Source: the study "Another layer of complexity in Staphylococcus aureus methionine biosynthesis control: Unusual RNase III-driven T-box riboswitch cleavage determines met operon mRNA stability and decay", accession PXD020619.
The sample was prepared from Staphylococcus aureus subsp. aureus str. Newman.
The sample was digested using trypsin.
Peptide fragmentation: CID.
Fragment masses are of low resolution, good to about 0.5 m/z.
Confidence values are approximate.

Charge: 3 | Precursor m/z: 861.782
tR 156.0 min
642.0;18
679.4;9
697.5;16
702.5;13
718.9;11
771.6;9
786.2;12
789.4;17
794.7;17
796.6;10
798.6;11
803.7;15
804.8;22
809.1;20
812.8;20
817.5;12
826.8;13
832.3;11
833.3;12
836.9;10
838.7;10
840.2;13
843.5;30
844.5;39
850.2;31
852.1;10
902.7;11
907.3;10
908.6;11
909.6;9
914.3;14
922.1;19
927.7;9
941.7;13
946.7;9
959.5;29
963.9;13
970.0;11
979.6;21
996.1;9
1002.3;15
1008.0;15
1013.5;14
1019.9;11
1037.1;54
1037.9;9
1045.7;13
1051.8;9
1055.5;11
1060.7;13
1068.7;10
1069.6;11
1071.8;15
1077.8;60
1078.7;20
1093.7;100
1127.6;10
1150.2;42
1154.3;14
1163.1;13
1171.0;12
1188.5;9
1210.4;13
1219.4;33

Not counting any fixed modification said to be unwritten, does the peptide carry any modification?
No, there is none to report.

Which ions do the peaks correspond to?
y_6 702.5, y_7 789.4, y_9 959.5, y_10 1060.7, y_11 1188.5, b_6 679.4, b_11++ 642.0, b_22++ 1219.4

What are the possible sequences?
ALLDHEQFNVDIQTGLSEEALIK - 99%

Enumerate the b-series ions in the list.
b6, b11 and b22.

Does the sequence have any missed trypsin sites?
No missed sites.

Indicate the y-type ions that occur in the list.
y6, y7, y9, y10 and y11.